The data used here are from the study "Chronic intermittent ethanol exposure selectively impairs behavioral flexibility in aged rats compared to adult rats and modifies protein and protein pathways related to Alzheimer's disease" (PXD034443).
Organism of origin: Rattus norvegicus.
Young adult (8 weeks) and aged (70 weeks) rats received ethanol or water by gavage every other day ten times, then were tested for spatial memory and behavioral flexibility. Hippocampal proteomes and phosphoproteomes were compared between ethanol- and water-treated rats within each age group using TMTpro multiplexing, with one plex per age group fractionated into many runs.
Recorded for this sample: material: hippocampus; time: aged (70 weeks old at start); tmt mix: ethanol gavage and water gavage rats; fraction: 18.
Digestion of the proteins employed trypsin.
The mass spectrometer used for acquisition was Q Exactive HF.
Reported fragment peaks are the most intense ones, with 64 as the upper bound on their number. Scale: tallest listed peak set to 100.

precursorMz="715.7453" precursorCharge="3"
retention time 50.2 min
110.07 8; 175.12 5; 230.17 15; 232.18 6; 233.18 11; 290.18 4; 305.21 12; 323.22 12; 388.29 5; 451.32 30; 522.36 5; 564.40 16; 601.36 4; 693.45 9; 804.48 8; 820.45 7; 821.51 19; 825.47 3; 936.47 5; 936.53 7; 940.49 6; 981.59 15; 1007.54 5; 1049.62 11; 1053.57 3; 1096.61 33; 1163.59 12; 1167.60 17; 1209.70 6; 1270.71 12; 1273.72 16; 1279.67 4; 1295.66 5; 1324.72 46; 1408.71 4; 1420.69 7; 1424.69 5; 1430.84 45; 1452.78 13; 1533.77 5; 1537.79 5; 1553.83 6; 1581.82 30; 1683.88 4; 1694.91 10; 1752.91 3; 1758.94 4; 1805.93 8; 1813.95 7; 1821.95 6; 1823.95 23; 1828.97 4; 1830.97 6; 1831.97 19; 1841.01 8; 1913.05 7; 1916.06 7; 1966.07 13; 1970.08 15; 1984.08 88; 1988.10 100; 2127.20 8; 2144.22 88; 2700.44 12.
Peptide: (+304.21)-K(+304.21)EDDLDQELK(+304.21)
Confidence: 0.99
Other contenders: none in contention
Mods: a TMTpro tag on the N-terminus, a TMTpro tag on K1 and a TMTpro tag on K10 | Error: -0.3 ppm | Explained intensity: 30% | Protein's organism: Rattus norvegicus | Residues whose order the peaks leave open: none
Fragment ions: cleaved tag at 305.21, y1 at 451.32, y2 at 564.40, y3 at 693.45, y4-NH3 at 804.48, y4 at 821.51, y5 at 936.53, b3 at 981.59, y6 at 1049.62, b4 at 1096.61, b5 at 1209.70, y8 at 1279.67, b6 at 1324.72, y9 at 1408.71, b7 at 1452.78, a8 at 1553.83, b8 at 1581.82, b9 at 1694.91